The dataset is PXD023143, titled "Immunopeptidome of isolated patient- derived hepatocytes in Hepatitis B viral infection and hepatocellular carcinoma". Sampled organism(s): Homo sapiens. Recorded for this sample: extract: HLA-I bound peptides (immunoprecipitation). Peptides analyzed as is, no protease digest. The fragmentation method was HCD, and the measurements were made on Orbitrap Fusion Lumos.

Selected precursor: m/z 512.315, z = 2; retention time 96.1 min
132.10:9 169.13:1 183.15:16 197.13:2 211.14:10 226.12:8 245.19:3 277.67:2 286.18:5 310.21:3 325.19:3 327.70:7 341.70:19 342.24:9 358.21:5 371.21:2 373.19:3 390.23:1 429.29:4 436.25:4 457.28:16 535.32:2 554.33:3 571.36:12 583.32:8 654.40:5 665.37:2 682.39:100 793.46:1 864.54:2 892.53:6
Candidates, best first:
1. VPIFPQPLI, fairly confident
Monoisotopic mass: 1022.6165 Da
Share of listed intensity explained: 80%
Bond coverage: 7 of 8
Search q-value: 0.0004
Measured neutral mass: 1022.615 Da
Peak labels: 132.10: y1; 169.13: a2; 183.15: PI-CO internal; 197.13: b2; 211.14: PI internal; 226.12: PQ internal; 245.19: y2; 310.21: b3; 342.24: y3; 358.21: PIF internal; 373.19: FPQ internal; 429.29: a4; 436.25: PQPL internal; 457.28: b4; 554.33: b5; 583.32: PIFPQ internal; 654.40: a6; 665.37: b6-NH3; 682.39: b6; 864.54: a8; 892.53: b8